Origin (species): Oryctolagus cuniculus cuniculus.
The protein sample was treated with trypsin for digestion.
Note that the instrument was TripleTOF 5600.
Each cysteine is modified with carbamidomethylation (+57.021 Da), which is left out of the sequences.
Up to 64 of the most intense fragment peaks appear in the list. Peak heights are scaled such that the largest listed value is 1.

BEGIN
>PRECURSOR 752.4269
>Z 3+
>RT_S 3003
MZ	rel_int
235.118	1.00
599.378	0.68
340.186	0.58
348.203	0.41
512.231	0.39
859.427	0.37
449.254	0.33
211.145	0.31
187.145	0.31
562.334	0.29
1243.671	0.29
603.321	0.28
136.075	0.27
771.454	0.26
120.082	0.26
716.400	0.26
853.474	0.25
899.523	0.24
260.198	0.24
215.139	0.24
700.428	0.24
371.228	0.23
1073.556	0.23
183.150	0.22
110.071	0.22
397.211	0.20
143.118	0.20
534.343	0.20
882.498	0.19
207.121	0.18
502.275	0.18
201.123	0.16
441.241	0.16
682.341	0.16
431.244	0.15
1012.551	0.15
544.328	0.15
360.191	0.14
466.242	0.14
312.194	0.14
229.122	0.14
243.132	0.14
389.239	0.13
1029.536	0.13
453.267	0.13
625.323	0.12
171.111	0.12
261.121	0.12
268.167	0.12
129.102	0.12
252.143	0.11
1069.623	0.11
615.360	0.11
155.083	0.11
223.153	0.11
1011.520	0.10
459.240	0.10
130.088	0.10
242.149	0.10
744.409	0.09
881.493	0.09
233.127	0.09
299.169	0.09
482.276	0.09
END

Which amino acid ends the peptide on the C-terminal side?
K, lysine.

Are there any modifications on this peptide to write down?
Modifications to report: none.

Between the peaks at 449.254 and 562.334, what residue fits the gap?
gap=113.080; residue=leucine or isoleucine (L/I); residue mass=113.084

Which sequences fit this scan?
TLPHLPGLEDLGIQATPLELK
Estimated confidence: almost certain

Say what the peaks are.
ion	m/z
y2+ +LK	260.20
y3+ +E	389.24
y5+ +PL	599.38
y6+ +T	700.43
y7+ +A	771.45
y8+ +Q	899.52
y10+ +GI	1069.62
b2+ +TL	215.14
b3+ +P	312.19
b4+ +H	449.25
b5+ +L	562.33
b7+ +PG	716.40
b10+ +LED	1073.56
b12+ +LG	1243.67
y1-H2O+	129.10
y1-NH3+	130.09
y3-H2O+	371.23
y8-H2O+	881.49
y8-NH3+	882.50
y19-NH3++	1012.55
b4-H2O+	431.24
b5-H2O+	544.33
a2+	187.15
a5+	534.34
LPG internal	268.17
GIQ internal	299.17
PLE internal	340.19
LPH internal	348.20
PGLE internal	397.21
PLEL internal	453.27
PHLPG internal	502.28
PHLPGL internal	615.36
PGLEDL internal	625.32
immonium H	110.07